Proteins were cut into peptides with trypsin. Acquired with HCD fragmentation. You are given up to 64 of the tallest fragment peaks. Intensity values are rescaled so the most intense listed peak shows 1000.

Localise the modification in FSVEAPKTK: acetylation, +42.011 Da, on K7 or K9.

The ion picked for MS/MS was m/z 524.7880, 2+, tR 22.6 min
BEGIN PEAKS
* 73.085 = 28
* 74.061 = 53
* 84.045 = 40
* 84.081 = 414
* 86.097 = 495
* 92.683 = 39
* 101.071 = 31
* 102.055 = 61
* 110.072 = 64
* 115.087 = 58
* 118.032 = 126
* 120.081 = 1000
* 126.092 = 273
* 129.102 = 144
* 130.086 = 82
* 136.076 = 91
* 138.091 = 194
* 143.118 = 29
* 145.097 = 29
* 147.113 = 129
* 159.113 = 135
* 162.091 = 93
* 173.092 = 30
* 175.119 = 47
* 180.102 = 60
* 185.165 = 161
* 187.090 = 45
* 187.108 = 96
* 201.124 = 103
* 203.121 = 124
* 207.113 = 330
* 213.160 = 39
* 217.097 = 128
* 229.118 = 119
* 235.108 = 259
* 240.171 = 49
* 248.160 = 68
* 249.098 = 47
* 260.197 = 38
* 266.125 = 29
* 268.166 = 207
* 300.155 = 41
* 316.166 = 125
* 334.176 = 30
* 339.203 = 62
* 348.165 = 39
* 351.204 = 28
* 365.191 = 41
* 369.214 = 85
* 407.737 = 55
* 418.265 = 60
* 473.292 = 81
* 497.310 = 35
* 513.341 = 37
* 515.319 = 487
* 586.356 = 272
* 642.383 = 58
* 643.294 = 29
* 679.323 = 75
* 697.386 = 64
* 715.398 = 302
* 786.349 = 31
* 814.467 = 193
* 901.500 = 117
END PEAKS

It is K7, and not K9, that fits y1 at 147.113 and y2 at 248.160. Localized to K7: FSVEAPK(+42.01)TK.

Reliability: 0.90
Annotation: 147.11 is y1, 248.16 is y2, 418.27 is y3, 515.32 is y4, 586.36 is y5, 715.40 is y6, 814.47 is y7, 407.74 is y7++, 901.50 is y8, 235.11 is b2, 334.18 is b3, 129.10 is y1-H2O, 130.09 is y1-NH3, 497.31 is y4-H2O, 697.39 is y6-H2O, 217.10 is b2-H2O, 316.17 is b3-H2O, 207.11 is a2, 159.11 is int SV-CO, 187.11 is int SV, 201.12 is int VE-CO, 229.12 is int VE, 240.17 is int PK(+42.01)-CO, 268.17 is int PK(+42.01), 300.16 is int VEA, 339.20 is int APK(+42.01), 351.20 is int PK(+42.01)T-H2O, 369.21 is int PK(+42.01)T, 74.06 is imm T, 84.05 is imm E-H2O, 84.08 is imm K-NH3, 102.06 is imm E, 120.08 is imm F, 126.09 is imm K(ac)-NH3, 143.12 is imm K(ac)